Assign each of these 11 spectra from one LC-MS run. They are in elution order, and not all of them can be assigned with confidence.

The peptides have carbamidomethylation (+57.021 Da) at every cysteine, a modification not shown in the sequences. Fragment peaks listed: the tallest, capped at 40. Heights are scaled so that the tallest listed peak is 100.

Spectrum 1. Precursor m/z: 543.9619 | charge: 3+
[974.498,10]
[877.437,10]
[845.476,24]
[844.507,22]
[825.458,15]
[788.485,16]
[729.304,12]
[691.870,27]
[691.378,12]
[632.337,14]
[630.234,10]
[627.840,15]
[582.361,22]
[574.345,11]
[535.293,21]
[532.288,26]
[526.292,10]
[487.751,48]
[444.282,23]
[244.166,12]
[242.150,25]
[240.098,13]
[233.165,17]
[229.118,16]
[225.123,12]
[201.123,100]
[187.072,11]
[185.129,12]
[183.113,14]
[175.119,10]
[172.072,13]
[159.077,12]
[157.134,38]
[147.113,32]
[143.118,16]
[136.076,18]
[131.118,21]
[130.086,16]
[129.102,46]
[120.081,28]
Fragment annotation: 147.113: y1 +K | 444.282: y4 +PSI | 229.118: b2 +DL | 129.102: y1-H2O | 130.086: y1-NH3 | 627.840: y11-NH3++ | 691.378: y12-H2O++ | 691.870: y12-NH3++ | 201.123: a2
Proposed peptides: {"DLQQEISNKQPSIK as its M+2 isotope": "weak"}

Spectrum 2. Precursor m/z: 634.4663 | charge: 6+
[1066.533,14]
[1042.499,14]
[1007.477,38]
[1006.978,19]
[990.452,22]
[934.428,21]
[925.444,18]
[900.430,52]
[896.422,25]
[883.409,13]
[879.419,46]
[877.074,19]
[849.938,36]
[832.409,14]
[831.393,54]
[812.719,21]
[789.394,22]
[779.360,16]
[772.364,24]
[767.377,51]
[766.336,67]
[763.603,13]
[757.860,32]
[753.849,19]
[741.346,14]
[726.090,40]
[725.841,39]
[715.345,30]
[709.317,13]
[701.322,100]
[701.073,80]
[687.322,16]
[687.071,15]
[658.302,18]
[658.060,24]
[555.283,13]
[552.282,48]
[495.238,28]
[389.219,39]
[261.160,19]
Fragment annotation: 555.283: y9++ | 725.841: y12++ +PED | 832.409: y14++ +GR | 925.444: y15++ +W | 1006.978: y16++ +Y | 1042.499: y17++ +A | 779.360: y19+++ +DH | 877.074: y22+++ +GHV | 934.428: y24+++ +GD | 552.282: b4 | 715.345: b5 +Y | 772.364: b6 +G | 900.430: b7 +Q | 883.409: b7-NH3 | 1007.477: y16++ isotope
Proposed peptides: {"KFEFYGQVGDGHVDHAYWGRPEDMTMQRPAFK as its M+2 isotope": "strong"}
Bond coverage: 13 of 31
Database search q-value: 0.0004
Order not shown by the fragments: K1-F4, G9-D10, G11-V13, D14-H15, G19-R20, P21-D23, M24-K32

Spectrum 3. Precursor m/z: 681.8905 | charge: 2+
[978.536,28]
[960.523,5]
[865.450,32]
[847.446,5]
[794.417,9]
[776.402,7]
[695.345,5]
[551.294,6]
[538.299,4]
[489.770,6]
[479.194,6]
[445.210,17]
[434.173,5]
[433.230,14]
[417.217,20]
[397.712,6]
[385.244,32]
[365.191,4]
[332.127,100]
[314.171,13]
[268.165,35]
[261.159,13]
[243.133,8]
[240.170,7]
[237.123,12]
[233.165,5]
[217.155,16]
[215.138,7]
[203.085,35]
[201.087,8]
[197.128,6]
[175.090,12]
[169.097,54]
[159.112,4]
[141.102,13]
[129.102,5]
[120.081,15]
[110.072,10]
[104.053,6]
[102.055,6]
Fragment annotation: 217.155: y2 +VV | 385.244: y4 +PA | 365.191: b4 | 551.294: b6 +SV | 695.345: b8 +GS | 794.417: b9 +V | 397.712: b9++ | 865.450: b10 +A | 433.230: b10++ | 978.536: b11 +L | 489.770: b11++ | 538.299: b12++ +P | 776.402: b9-H2O | 847.446: b10-H2O | 960.523: b11-H2O | 129.102: a2 | 268.165: internal PAV | 110.072: immonium H
Proposed peptides: {"VGHASVGSVALPAVV": "very strong"}
Bond coverage: 8 of 14
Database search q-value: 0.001
Order not shown by the fragments: V1-A4, S5-V6, G7-S8

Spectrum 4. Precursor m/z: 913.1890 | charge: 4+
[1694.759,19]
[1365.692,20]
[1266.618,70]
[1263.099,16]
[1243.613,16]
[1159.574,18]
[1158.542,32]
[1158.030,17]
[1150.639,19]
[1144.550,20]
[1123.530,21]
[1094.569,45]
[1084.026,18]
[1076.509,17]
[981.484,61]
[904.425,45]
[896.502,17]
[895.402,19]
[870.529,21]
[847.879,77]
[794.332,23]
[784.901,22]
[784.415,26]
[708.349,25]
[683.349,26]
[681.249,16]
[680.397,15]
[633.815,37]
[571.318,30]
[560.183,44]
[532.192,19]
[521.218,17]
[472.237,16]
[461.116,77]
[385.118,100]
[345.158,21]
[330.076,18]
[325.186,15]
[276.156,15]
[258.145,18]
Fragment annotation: 1694.759: y15 | 847.879: y15++ | 904.425: y16++ +L | 1076.509: y19++ +CAL | 1158.030: y20++ +Y | 1263.099: y22++ +PI | 1123.530: b11
Proposed peptides: {"GHLTIDQGAETPIYCALLPEGCGHSGEFFSQKK as its M+2 isotope": "weak"}

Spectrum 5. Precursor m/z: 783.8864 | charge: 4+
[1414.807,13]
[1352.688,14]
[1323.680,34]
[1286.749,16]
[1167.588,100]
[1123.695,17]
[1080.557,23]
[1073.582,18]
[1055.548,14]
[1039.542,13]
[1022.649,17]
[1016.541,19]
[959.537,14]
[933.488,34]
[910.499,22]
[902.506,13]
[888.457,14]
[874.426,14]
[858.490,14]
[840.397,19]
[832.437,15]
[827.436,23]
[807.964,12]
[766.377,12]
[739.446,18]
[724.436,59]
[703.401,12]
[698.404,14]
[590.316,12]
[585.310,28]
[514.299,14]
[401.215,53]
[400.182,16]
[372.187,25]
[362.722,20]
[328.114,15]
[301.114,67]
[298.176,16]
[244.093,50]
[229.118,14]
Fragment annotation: 401.215: y3 +PER | 514.299: y4 +I | 724.436: y6 +PI | 362.722: y6++ | 910.499: y8 +GE | 1039.542: y9 +E | 1352.688: b12 | 840.397: b15++ +PDD | 301.114: internal GNE | 328.114: internal PDD | 400.182: internal DIGN
Proposed peptides: {"DKLEEAHALTLMPDDIGNEEGEPIIPER as its M+1 isotope": "strong"}
Bond coverage: 7 of 27
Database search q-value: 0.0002
Order not shown by the fragments: D1-M12, P13-D15, I16-E19, G21-E22, P23-I24, P26-R28

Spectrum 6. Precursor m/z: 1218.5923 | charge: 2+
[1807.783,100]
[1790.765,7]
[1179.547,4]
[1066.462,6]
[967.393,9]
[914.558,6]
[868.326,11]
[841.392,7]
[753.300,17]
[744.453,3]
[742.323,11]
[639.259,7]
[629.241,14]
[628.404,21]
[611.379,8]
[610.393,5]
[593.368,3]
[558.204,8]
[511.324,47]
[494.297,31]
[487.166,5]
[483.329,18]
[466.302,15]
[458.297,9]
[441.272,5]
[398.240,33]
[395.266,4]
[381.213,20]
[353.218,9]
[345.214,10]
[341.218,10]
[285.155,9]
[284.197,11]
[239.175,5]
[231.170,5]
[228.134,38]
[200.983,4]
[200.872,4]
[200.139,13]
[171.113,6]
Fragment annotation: none made
Proposed peptides: {"TVADLYDKDLYSDITVSFGGQ[Deamidated]K": "weak", "TVADLYDKDLYSDITVSFGGQK as its M+1 isotope": "very weak", "QLVRIFARGIEECENTPSCR as its M+1 isotope": "very weak"}

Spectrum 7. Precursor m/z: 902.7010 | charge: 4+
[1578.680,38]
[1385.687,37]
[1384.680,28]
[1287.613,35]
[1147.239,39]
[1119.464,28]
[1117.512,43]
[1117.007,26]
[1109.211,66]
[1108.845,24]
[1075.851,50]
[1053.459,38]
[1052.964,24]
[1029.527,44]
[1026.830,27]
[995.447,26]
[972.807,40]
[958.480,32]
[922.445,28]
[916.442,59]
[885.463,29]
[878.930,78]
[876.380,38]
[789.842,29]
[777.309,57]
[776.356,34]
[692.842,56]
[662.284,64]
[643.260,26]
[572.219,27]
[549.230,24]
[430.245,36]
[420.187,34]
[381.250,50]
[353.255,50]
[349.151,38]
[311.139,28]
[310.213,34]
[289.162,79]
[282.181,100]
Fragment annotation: 289.162: y2 +NR | 662.284: y6 | 777.309: y7 +D | 876.380: y8 +V | 1119.464: y10 +NE | 1578.680: y14 | 789.842: y14++ | 995.447: y18++ | 1052.964: y19++ +D | 1117.007: y20++ +K | 1287.613: y23++ +LDI | 1026.830: y27+++ | 1075.851: y28+++ +F | 282.181: b3 +APL | 381.250: b4 +V | 353.255: a4 | 310.213: internal PLV | 311.139: internal FY | 1053.459: y19++ isotope | 1117.512: y20++ isotope
Proposed peptides: {"APLVFYVELLDIKDGEPKPNTFNEVDSNGDNR as its M+2 isotope": "strong"}
Bond coverage: 13 of 31
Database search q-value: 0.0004
Order not shown by the fragments: A1-L3, Y6-L9, L10-I12, G15-K18, P19-F22, N23-E24, S27-D30, N31-R32

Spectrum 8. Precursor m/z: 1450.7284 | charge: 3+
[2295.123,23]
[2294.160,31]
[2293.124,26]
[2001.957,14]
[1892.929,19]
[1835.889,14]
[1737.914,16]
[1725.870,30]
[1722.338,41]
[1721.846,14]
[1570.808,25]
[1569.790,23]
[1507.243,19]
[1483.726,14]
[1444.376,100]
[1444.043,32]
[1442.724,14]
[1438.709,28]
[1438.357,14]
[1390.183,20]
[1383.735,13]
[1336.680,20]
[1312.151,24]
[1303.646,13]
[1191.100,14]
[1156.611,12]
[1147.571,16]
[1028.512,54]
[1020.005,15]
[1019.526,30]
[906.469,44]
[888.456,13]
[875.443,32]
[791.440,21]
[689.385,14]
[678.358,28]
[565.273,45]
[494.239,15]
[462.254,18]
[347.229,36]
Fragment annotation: 347.229: y3 +SIK | 462.254: y4 +D | 689.385: y6 +QV | 875.443: y8 +GE | 1336.680: y12 | 1725.870: y15 +FLE | 2293.124: y20 | 1390.183: y24++ | 1721.846: y30++ | 1835.889: y32++ +LD | 494.239: b4 | 565.273: b5 +A | 678.358: b6 +L | 791.440: b7 +L | 906.469: b8 +D | 1156.611: b10 +LH | 1383.735: b12 +QV | 1569.790: b14 +AD | 1028.512: b18++ | 1312.151: b23++ | 888.456: b8-H2O | 1020.005: b18-NH3++ | 1303.646: b23-NH3++ | 1444.043: precursor-H2O+++ | 1444.376: precursor-NH3+++ | 1722.338: y30++ isotope
Proposed peptides: {"EINHALLDLHQVADTNRDPQVQDFLESNFLGEQVDSIK as its M+2 isotope": "moderate", "EINHALLDLHQVADTNRDPQ[Deamidated]VQDFLESNFLGEQVDSIK as its M+1 isotope": "very weak"}

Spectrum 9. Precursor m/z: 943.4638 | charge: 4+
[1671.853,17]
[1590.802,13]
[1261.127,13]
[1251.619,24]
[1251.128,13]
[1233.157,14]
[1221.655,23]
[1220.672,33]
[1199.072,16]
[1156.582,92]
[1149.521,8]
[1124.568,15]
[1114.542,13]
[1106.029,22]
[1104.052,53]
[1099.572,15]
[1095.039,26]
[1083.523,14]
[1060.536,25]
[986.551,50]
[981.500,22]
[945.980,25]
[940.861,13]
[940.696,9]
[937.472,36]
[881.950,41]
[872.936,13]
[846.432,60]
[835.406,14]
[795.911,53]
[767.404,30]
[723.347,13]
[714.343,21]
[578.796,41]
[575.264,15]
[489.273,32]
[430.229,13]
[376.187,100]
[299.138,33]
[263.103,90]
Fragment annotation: 986.551: y10 | 1220.672: y12 +PH | 767.404: y15++ +PSE | 1590.802: y16 +G | 795.911: y16++ | 846.432: y17++ +T | 881.950: y18++ +A | 945.980: y19++ +Q | 981.500: y20++ +A | 1060.536: y22++ +GT | 1104.052: y23++ +S | 1261.127: y26++ +NSI | 263.103: b2 +DF | 376.187: b3 +I | 489.273: b4 +I | 835.406: b7 +SQM | 1149.521: b10 +NEA | 872.936: y18-H2O++ | 937.472: y19-NH3++ | 1095.039: y23-H2O++
Proposed peptides: {"DFIISQMNEAVNSISGTAQATGPSEPHPLETSGALAK as its M+2 isotope": "moderate", "DFIISQMNEAVN[Deamidated]SISGTAQATGPSEPHPLETSGALAK as its M+1 isotope": "very weak"}

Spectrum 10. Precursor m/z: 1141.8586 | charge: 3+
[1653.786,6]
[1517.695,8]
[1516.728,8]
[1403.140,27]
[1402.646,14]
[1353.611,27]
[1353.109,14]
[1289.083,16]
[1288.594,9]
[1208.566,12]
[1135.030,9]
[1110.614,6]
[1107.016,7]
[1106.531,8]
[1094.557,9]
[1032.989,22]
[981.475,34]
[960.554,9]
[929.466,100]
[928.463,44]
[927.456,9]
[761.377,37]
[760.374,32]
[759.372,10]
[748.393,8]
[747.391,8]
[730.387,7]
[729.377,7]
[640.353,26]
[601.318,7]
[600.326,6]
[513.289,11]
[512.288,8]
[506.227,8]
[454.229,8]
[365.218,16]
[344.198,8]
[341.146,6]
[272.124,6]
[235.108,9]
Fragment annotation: 640.353: y5 | 981.475: y8 +PED | 1094.557: y9 +L | 1516.728: y12 +YCV | 1653.786: y13 +H | 1032.989: y16++ +PWQ | 1106.531: y17++ +F | 1135.030: y18++ +G | 1208.566: y19++ +F | 1288.594: y20++ +C | 1353.109: y21++ +E | 1402.646: y22++ +V | 235.108: b2 +FS | 506.227: b5 +VGD | 272.124: internal VGD | 1353.611: y21++ isotope | 1403.140: y22++ isotope
Proposed peptides: {"FSVGDIVECFGFPWQHYCVLPEDHQSLR as its M+1 isotope": "very strong"}
Bond coverage: 14 of 27
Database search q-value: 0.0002
Order not shown by the fragments: F1-S2, V3-D5, P13-Q15, Y17-V19, P21-D23, H24-R28

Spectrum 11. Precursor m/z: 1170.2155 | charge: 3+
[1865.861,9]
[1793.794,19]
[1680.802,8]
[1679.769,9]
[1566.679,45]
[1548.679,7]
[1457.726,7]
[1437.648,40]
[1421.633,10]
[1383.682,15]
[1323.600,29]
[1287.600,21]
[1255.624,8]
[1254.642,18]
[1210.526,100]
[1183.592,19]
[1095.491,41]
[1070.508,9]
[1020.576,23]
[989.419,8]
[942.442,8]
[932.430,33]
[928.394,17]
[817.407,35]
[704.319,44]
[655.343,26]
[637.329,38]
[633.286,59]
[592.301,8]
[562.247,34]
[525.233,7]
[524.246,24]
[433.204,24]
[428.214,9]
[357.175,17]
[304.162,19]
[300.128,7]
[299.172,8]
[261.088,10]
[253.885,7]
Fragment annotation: 304.162: y2 +ER | 433.204: y3 +E | 562.247: y4 +E | 633.286: y5 +A | 704.319: y6 +A | 817.407: y7 +L | 932.430: y8 +D | 1095.491: y9 +Y | 1210.526: y10 +D | 1323.600: y11 +I | 1437.648: y12 +N | 1566.679: y13 +E | 1679.769: y14 +L | 1793.794: y15 +N | 428.214: b4 | 655.343: b6 +NI | 942.442: b9 +SAE | 1070.508: b10 +Q | 1183.592: b11 +I | 1254.642: b12 +A | 1383.682: b13 +E | 1548.679: y13-H2O | 1680.802: y30-H2O++ | 524.246: b5-H2O | 525.233: b5-NH3 | 637.329: b6-H2O | 261.088: internal EM | 299.172: internal LGQ | 300.128: internal GQN | 357.175: internal NLE
Proposed peptides: {"ELGQNISAEQIAEMEANLENIDYDLAAEEER as its M+1 isotope": "very strong"}
Bond coverage: 21 of 30
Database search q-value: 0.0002
Order not shown by the fragments: E1-Q4, N5-I6, S7-E9, M14-A16, E30-R31

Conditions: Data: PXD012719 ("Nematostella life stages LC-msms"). Biological source: Nematostella vectensis. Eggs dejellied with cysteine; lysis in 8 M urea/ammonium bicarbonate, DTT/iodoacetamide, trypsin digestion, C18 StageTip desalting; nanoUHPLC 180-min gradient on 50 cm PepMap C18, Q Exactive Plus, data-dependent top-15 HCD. The enzyme used for digestion was trypsin. Spectra were acquired by HCD fragmentation.